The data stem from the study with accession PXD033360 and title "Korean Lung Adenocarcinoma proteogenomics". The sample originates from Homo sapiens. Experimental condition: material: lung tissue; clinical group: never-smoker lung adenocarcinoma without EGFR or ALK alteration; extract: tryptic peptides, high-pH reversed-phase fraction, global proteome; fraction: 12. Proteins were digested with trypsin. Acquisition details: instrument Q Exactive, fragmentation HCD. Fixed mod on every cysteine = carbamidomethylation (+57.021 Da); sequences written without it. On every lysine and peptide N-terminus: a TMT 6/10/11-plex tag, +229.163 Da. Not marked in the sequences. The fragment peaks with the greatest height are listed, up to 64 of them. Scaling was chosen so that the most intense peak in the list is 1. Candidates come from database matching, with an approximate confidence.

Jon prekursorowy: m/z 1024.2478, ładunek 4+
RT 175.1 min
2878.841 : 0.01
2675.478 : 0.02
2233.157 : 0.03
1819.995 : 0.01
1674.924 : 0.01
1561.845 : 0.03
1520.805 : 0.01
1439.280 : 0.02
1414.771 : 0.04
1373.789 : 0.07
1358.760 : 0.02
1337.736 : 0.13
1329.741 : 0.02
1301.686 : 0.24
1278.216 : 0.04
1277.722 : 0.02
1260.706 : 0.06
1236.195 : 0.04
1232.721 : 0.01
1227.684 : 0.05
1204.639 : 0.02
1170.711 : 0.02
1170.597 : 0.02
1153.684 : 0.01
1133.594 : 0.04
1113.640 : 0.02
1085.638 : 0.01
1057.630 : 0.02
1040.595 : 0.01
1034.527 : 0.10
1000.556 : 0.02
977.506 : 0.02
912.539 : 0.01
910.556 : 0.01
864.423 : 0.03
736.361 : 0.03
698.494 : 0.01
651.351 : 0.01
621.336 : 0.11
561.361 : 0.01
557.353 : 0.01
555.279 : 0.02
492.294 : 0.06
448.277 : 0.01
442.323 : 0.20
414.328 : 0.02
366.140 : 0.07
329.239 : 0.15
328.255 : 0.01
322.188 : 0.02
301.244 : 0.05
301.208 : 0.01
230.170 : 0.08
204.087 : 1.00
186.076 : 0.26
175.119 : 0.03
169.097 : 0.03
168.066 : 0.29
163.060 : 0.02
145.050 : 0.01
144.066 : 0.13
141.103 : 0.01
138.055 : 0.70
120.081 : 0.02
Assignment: VLPN(HexNAc4Hex5)GSLFLPAVGIQDEGIFR
Probability correct: 90%
Mods: an N-glycan of composition HexNAc4Hex5 on N4
Monoisotopic mass: 4092.9603 Da
Error: +0.4 ppm
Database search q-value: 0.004
From protein: Advanced glycosylation end product-specific receptor (AGER, Q15109)
Organism: Homo sapiens
Order not shown by the fragments: P3-S6, G18-I19
Labelled peaks: y1 = 175.12, y2 = 322.19, y4 = 492.29, y5 = 621.34, y6 = 736.36, y7 = 864.42, y8 = 977.51, y9 = 1034.53, y10 = 1133.59, y11 = 1204.64, y12 = 1301.69, y12++ = 651.35, y13 = 1414.77, y14 = 1561.85, y15 = 1674.92, b1 = 329.24, b2 = 442.32, b7 = 910.56, b8 = 1057.63, b9 = 1170.71, b8-NH3 = 1040.60, b9-NH3 = 1153.68, a1 = 301.24, a2 = 414.33, oxonium HexNAc fragment = 138.06, oxonium HexNAc fragment = 144.07, oxonium HexNAc-2H2O = 168.07, oxonium HexNAc-H2O = 186.08, oxonium HexNAc = 204.09, oxonium HexHexNAc = 366.14, Y0++ = 1236.20, Y1++ = 1337.74, Y2++ = 1439.28, internal-PA-CO = 141.10, internal-PA = 169.10, Imm-F = 120.08, tag ion = 230.17